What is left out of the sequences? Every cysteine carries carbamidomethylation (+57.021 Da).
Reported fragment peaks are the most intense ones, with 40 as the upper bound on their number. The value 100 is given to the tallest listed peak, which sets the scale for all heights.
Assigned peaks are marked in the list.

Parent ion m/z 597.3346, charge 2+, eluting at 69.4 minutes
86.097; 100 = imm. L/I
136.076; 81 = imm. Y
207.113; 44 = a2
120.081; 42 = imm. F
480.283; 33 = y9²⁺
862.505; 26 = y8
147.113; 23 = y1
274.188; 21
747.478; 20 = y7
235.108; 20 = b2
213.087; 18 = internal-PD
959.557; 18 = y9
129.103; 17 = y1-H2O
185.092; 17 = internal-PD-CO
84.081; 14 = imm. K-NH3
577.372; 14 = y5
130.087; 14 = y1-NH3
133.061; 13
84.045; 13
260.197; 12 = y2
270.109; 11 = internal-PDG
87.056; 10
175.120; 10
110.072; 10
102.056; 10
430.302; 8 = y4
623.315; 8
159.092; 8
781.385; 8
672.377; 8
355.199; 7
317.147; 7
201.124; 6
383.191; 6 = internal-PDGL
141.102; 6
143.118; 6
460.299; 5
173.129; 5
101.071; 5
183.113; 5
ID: YAPDGLFGLLK [confident]
Mods: none | Elemental formula: C58H88N12O15 | Calculated mass: 1192.6492 Da | Precursor error: +4.6 ppm | Bond coverage: 7 of 10 | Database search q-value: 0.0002 | Precursor neutral mass: 1192.655 Da | Order not fixed by the main ion series: Y1-A2, G5-L6, G8-L9

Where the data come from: Proteins were cut into peptides with trypsin. The experiment used HCD for fragmentation.